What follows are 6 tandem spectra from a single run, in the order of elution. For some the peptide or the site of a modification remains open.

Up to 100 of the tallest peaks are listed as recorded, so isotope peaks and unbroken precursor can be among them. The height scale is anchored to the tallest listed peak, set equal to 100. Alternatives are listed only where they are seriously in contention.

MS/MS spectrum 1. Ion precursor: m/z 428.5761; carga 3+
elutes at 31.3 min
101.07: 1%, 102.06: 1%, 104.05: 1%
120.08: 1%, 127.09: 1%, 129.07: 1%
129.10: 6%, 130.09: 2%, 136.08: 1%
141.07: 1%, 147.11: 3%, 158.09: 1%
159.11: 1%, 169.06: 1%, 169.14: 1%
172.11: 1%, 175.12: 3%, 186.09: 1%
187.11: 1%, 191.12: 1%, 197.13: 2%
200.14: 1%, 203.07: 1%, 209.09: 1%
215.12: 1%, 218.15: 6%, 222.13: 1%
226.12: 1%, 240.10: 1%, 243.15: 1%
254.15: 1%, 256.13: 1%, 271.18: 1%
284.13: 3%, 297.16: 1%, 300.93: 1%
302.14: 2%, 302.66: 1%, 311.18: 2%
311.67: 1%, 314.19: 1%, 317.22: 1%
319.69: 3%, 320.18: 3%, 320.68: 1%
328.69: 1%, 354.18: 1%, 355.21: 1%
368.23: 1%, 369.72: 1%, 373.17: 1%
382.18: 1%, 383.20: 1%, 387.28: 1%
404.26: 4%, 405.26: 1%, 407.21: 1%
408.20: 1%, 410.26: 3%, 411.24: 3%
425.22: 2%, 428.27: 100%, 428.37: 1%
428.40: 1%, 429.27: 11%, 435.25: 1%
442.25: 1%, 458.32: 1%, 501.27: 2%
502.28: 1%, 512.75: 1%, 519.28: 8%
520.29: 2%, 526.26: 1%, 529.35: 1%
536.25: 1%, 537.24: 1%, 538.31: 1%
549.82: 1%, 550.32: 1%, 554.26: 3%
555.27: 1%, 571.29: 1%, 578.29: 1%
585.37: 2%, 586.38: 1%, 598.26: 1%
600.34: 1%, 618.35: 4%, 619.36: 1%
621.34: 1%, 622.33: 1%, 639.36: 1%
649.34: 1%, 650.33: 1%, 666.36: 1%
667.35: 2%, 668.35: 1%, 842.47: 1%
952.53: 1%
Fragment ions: {"147.11": "y(1) +K", "218.15": "y(2) +A", "317.22": "y(3) +V", "159.11": "y(3)^2", "404.26": "y(4) +S", "519.28": "y(5) +D", "618.35": "y(6) +V", "842.47": "y(8) +E(-18.01)L", "549.82": "y(10)^2 +KQ", "186.09": "b(2) +AN", "314.19": "b(3) +K", "442.25": "b(4) +Q", "666.36": "b(6) +E(-18.01)L", "129.10": "y(1)-H2O", "130.09": "y(1)-NH3", "200.14": "y(2)-H2O", "501.27": "y(5)-H2O", "600.34": "y(6)-H2O", "952.53": "y(9)-H2O", "169.06": "b(2)-NH3", "297.16": "b(3)-NH3", "425.22": "b(4)-NH3", "536.25": "b(5)-NH3", "649.34": "b(6)-NH3", "158.09": "a(2)", "284.13": "internal VDS-H2O", "302.14": "internal VDS", "101.07": "immonium Q", "405.26": "y(4) iso1", "502.28": "y(5)-H2O iso1", "520.29": "y(5) iso1", "550.32": "y(10)^2 iso1", "619.36": "y(6) iso1"}
Proposed peptides:
1. ANKQE(-18.01)LVDSVAK, probability 0.80
2. something unlisted, probability 0.20

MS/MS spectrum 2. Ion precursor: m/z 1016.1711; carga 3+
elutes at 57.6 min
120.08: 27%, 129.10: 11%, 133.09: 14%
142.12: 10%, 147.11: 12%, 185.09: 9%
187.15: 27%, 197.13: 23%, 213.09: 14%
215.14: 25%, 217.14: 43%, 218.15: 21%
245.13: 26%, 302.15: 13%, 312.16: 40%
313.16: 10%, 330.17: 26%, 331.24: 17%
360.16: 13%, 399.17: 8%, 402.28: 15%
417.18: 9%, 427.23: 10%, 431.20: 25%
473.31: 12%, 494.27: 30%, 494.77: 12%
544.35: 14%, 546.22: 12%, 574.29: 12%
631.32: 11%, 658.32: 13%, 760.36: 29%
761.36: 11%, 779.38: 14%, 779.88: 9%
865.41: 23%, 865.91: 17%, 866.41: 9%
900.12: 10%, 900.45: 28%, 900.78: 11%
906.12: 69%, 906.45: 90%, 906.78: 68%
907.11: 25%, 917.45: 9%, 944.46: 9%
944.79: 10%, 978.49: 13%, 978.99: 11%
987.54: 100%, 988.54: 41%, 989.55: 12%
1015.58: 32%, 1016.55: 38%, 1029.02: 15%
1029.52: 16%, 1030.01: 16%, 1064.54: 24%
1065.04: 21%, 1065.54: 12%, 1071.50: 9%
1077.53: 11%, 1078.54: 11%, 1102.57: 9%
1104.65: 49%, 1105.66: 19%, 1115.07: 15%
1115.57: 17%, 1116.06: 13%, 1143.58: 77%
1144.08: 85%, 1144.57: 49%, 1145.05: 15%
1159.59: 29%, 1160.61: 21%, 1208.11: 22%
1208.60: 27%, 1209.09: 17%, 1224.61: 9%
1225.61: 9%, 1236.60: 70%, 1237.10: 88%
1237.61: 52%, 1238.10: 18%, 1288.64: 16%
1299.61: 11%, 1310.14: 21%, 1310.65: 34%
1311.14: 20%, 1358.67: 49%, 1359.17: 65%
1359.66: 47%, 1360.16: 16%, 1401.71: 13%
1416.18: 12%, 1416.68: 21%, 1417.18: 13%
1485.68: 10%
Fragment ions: {"147.11": "y(1) +K", "218.15": "y(2) +A", "331.24": "y(3) +L", "402.28": "y(4) +A", "473.31": "y(5) +A", "544.35": "y(6) +A", "987.54": "y(10)", "494.27": "y(10)^2", "1102.57": "y(11) +D", "1159.59": "y(12) +G", "1288.64": "y(13) +E", "1401.71": "y(14) +I", "900.45": "y(17)^2 +PWD", "978.49": "y(18)^2 +R", "1029.02": "y(19)^2 +T", "1064.54": "y(20)^2 +A", "1115.07": "y(21)^2 +T", "1143.58": "y(22)^2 +G", "1208.11": "y(23)^2 +E", "1236.60": "y(24)^2 +G", "1310.14": "y(25)^2 +F", "1358.67": "y(26)^2 +P", "906.12": "y(26)^3", "1416.18": "y(27)^2 +D", "944.46": "y(27)^3", "215.14": "b(2) +LT", "330.17": "b(3) +D", "427.23": "b(4) +P", "574.29": "b(5) +F", "631.32": "b(6) +G", "760.36": "b(7) +E", "129.10": "y(1)-H2O", "197.13": "b(2)-H2O", "312.16": "b(3)-H2O", "187.15": "a(2)", "185.09": "internal DP-CO", "213.09": "internal DP", "217.14": "internal PF-CO", "245.13": "internal PF", "302.15": "internal PFG", "313.16": "internal PNT", "360.16": "internal DPF", "399.17": "internal PWD", "417.18": "internal DPFG", "431.20": "internal PFGE", "120.08": "immonium F", "494.77": "y(10)^2 iso1", "761.36": "b(7) iso1", "906.45": "y(26)^3 iso1", "906.78": "y(26)^3 iso2", "907.11": "y(26)^3 iso3", "944.79": "y(27)^3 iso1", "978.99": "y(18)^2 iso1", "988.54": "y(10) iso1", "989.55": "y(10) iso2", "1029.52": "y(19)^2 iso1", "1065.04": "y(20)^2 iso1", "1065.54": "y(20)^2 iso2", "1115.57": "y(21)^2 iso1", "1116.06": "y(21)^2 iso2", "1144.08": "y(22)^2 iso1", "1144.57": "y(22)^2 iso2", "1208.60": "y(23)^2 iso1", "1237.10": "y(24)^2 iso1", "1237.61": "y(24)^2 iso2", "1238.10": "y(24)^2 iso3", "1310.65": "y(25)^2 iso1", "1311.14": "y(25)^2 iso2", "1359.17": "y(26)^2 iso1", "1359.66": "y(26)^2 iso2", "1360.16": "y(26)^2 iso3", "1416.68": "y(27)^2 iso1", "1417.18": "y(27)^2 iso2"}
Proposed peptides:
1. LTDPFGEGTATRPWDIEGDPNTMAAALAK isolated at M+1, probability 0.99
Elemental formula: C133H205N35O45S | Monoisotopic mass: 3044.4550 Da | Matched intensity: 83% | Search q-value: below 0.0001 | Species: Leuconostoc gelidum

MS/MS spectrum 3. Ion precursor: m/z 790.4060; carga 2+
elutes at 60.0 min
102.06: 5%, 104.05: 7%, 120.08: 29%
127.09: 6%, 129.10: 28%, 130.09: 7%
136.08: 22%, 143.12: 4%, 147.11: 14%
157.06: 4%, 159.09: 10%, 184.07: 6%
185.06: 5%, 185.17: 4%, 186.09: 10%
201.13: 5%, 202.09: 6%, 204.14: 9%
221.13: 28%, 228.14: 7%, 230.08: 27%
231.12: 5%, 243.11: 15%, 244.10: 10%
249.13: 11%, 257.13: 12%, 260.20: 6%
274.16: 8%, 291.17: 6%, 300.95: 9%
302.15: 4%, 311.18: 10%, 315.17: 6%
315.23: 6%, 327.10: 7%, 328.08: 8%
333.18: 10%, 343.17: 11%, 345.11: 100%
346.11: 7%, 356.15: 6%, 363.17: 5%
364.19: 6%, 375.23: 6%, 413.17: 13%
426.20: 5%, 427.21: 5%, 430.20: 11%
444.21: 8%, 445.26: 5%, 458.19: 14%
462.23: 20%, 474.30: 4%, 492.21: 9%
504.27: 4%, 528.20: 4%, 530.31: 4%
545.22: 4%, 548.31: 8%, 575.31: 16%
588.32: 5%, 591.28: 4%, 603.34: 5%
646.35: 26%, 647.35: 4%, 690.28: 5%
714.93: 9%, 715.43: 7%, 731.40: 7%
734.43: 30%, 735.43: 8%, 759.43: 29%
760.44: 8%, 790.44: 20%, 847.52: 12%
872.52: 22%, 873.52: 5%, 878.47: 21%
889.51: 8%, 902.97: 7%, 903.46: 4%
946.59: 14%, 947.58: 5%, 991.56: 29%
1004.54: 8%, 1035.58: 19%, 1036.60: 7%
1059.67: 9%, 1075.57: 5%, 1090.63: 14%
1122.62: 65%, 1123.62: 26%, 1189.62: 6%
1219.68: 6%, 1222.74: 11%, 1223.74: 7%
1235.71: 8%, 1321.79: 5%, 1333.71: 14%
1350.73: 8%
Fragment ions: {"147.11": "y(1) +K", "204.14": "y(2) +G", "333.18": "y(3) +E", "462.23": "y(4) +E", "575.31": "y(5) +I", "646.35": "y(6) +A", "759.43": "y(7) +L", "872.52": "y(8) +I", "1035.58": "y(9) +Y", "1122.62": "y(10) +S", "1235.71": "y(11) +I", "1350.73": "y(12) +D", "230.08": "b(2) +N(+0.98)N", "345.11": "b(3) +D", "458.19": "b(4) +I", "545.22": "b(5) +S", "129.10": "y(1)-H2O", "130.09": "y(1)-NH3", "315.17": "y(3)-H2O", "444.21": "y(4)-H2O", "1333.71": "y(12)-NH3", "327.10": "b(3)-H2O", "328.08": "b(3)-NH3", "528.20": "b(5)-NH3", "690.28": "b(6)-H2O", "202.09": "a(2)", "430.20": "a(4)", "201.13": "internal IS", "343.17": "internal NDI", "364.19": "internal ISY", "102.06": "immonium E", "136.08": "immonium Y", "346.11": "b(3) iso1", "647.35": "y(6) iso1", "760.44": "y(7) iso1", "873.52": "y(8) iso1", "1036.60": "y(9) iso1", "1123.62": "y(10) iso1"}
Proposed peptides:
1. N(+0.98)NDISYILAIEEGK, probability 0.50
2. NN(+0.98)DISYILAIEEGK, probability 0.50
Species: Leuconostoc gelidum

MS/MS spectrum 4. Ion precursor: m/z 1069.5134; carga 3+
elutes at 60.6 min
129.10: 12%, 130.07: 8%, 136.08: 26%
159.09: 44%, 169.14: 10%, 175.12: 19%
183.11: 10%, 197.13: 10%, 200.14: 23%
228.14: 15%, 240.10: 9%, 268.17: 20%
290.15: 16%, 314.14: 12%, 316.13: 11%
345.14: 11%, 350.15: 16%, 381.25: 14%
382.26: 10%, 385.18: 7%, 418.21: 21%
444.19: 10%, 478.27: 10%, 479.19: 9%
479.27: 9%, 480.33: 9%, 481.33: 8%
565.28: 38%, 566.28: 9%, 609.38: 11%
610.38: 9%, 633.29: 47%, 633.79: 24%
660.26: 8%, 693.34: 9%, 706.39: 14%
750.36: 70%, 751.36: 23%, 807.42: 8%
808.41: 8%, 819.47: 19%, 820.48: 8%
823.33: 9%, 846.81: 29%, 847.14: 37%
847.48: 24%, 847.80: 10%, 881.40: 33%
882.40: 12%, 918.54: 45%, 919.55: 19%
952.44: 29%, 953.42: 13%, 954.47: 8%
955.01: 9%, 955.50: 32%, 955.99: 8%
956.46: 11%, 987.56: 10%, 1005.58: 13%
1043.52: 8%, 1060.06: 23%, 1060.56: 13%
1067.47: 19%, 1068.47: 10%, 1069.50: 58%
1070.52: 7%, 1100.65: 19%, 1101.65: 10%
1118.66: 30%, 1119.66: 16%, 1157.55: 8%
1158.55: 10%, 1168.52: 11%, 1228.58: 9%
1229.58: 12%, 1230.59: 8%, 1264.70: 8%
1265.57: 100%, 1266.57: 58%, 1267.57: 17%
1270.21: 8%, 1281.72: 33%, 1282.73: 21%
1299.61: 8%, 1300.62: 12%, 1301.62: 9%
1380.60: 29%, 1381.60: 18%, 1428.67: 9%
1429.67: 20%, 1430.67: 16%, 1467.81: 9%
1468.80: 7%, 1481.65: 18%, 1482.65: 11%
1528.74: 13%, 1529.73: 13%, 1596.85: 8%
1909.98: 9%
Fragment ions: {"175.12": "y(1) +R", "290.15": "y(2) +D", "418.21": "y(3) +Q", "565.28": "y(4) +F", "693.34": "y(5) +Q", "750.36": "y(6) +G", "881.40": "y(7) +M", "952.44": "y(8) +A", "1067.47": "y(9) +D", "1168.52": "y(10) +T", "1265.57": "y(11) +P", "633.29": "y(11)^2", "1380.60": "y(12) +D", "1481.65": "y(13) +T", "706.39": "b(6)", "819.47": "b(7) +L", "918.54": "b(8) +V", "1005.58": "b(9) +S", "1118.66": "b(10) +I", "1281.72": "b(11) +Y", "1467.81": "b(12) +W", "1596.85": "b(13) +E", "987.56": "b(9)-H2O", "1100.65": "b(10)-H2O", "1264.70": "b(11)-NH3", "314.14": "internal TDP", "316.13": "internal WE", "345.14": "internal QTD", "350.15": "internal YW", "444.19": "internal WEQ", "136.08": "immonium Y", "159.09": "immonium W", "566.28": "y(4) iso1", "633.79": "y(11)^2 iso1", "751.36": "y(6) iso1", "820.48": "b(7) iso1", "882.40": "y(7) iso1", "919.55": "b(8) iso1", "1068.47": "y(9) iso1", "1101.65": "b(10)-H2O iso1", "1119.66": "b(10) iso1", "1266.57": "y(11) iso1", "1267.57": "y(11) iso2", "1282.73": "b(11) iso1", "1381.60": "y(12) iso1", "1482.65": "y(13) iso1"}
Proposed peptides:
1. KLTYAELVSIYWEQTDPTDAMGQFQDR isolated at M+1, probability 0.45
2. KLTYAELVSIYWEQ(+0.98)TDPTDAMGQFQDR, probability 0.40

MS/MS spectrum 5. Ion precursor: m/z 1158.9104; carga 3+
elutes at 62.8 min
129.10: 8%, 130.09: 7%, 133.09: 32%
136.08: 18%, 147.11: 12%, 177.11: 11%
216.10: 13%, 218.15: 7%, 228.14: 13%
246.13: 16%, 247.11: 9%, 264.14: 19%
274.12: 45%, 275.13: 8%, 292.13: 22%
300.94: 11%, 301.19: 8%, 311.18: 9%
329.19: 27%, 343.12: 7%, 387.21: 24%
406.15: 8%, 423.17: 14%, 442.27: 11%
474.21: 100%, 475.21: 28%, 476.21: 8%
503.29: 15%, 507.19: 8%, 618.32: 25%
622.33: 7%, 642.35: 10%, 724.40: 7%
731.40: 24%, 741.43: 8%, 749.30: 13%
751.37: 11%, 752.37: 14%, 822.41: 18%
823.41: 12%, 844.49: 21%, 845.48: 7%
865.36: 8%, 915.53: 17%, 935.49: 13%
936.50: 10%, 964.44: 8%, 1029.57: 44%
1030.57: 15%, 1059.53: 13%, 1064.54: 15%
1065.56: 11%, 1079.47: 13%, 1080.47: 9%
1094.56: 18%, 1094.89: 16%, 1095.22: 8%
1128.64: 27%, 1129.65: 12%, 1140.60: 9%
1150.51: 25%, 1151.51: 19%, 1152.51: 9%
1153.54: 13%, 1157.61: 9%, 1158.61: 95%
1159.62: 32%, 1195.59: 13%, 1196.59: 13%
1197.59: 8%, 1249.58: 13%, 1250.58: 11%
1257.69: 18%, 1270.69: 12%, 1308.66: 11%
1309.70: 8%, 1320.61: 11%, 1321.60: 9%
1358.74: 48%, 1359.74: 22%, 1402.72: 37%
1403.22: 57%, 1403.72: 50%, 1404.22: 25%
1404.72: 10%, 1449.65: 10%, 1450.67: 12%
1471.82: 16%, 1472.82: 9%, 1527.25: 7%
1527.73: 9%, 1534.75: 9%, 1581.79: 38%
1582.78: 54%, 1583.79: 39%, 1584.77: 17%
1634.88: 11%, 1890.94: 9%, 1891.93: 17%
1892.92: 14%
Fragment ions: {"147.11": "y(1) +K", "503.29": "y(4) +DQI", "618.32": "y(5) +D", "731.40": "y(6) +I", "844.49": "y(7) +L", "915.53": "y(8) +A", "1029.57": "y(9) +N", "1128.64": "y(10) +V", "1257.69": "y(11) +E", "1358.74": "y(12) +T", "1471.82": "y(13) +I", "1634.88": "y(14) +Y", "292.13": "b(2) +QY", "423.17": "b(3) +M", "129.10": "y(1)-H2O", "130.09": "y(1)-NH3", "1582.78": "y(28)-H2O^2", "274.12": "b(2)-H2O", "406.15": "b(3)-NH3", "507.19": "b(4)-NH3", "749.30": "b(7)-NH3", "264.14": "a(2)", "311.18": "internal KEA-H2O", "329.19": "internal KEA", "136.08": "immonium Y", "1030.57": "y(9) iso1", "1129.65": "y(10) iso1", "1359.74": "y(12) iso1", "1472.82": "y(13) iso1"}
Proposed peptides:
1. QYMTGQGIW(+15.99)DEDKEAAYITEVNALIDDQIK isolated at M+1, probability 0.90
Elemental formula: C152H233N37O54S | Monoisotopic mass: 3472.6344 Da | Matched intensity: 33% | Species: Leuconostoc gelidum

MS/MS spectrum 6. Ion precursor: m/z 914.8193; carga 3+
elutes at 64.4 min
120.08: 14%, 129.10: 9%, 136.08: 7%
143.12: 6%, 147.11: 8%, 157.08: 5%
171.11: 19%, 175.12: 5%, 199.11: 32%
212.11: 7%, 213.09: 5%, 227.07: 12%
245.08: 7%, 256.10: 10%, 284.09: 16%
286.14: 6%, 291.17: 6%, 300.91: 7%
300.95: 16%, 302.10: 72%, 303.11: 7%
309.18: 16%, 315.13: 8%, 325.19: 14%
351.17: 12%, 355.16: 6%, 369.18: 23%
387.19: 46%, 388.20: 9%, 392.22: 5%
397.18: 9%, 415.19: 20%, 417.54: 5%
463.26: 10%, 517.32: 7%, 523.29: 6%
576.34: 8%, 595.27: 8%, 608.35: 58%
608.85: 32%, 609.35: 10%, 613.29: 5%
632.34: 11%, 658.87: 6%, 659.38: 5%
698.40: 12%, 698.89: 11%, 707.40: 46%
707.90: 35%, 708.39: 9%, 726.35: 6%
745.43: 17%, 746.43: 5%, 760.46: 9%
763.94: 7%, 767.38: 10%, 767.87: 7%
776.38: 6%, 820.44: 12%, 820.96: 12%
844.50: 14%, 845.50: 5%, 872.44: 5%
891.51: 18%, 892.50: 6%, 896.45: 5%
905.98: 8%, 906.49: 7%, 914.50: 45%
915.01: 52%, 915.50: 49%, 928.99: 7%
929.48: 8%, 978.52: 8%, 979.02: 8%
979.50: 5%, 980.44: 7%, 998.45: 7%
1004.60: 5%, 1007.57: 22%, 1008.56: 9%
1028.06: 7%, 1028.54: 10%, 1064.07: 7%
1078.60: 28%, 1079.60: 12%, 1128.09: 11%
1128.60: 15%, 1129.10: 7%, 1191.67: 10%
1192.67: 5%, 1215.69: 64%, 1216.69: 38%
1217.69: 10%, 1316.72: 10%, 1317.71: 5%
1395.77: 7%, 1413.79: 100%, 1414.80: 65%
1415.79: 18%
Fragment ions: {"175.12": "y(1) +R", "517.32": "y(4) +QTL", "632.34": "y(5) +D", "745.43": "y(6) +L", "844.50": "y(7) +V", "1007.57": "y(8) +Y", "1078.60": "y(9) +A", "1191.67": "y(10) +L", "998.45": "b(10)", "776.38": "b(15)^2", "213.09": "b(2)-H2O", "980.44": "b(10)-H2O", "767.38": "b(15)-H2O^2", "136.08": "immonium Y", "746.43": "y(6) iso1", "767.87": "b(15)-H2O^2 iso1", "845.50": "y(7) iso1", "1079.60": "y(9) iso1", "1192.67": "y(10) iso1"}
Proposed peptides:
1. ETLN(-17.03)GDADKAPVQQTLAYVLDQTLR, probability 0.30
2. something unlisted, probability 0.70

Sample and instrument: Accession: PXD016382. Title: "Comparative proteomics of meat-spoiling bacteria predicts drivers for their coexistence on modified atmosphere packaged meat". Conditions of this sample: material: bacterial cells; medium: meat simulation medium; time: exponential growth phase. Proteolytic enzyme: trypsin. The instrument was Q Exactive HF-X, and the fragmentation method was HCD.